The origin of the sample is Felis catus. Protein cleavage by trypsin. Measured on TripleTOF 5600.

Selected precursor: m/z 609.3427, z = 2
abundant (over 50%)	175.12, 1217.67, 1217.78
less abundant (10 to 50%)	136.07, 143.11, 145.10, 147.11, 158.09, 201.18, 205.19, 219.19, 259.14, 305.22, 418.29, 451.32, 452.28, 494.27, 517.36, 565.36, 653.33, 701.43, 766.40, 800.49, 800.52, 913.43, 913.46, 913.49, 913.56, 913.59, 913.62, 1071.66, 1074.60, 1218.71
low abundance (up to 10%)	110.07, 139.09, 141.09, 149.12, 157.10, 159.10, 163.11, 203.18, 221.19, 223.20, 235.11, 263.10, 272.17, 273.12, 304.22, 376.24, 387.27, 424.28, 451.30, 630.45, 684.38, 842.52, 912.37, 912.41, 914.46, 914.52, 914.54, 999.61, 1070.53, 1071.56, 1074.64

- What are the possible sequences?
  [iTRAQ8plex]-FLISYDR
Confidence: high, 90%

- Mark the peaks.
  136.07 imm Y | 158.09 y1-NH3 | 175.12 y1 | 273.12 y2-NH3 | 424.28 a1 | 452.28 b1 | 565.36 b2 | 653.33 y5 | 766.40 y6 | 1217.67 precursor

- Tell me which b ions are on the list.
  b1 and b2.

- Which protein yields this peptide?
  Phosphatidylinositol 5-phosphate 4-kinase type-2 gamma (PIP4K2C, A0ABI7Z5Z7), residues 141 to 147.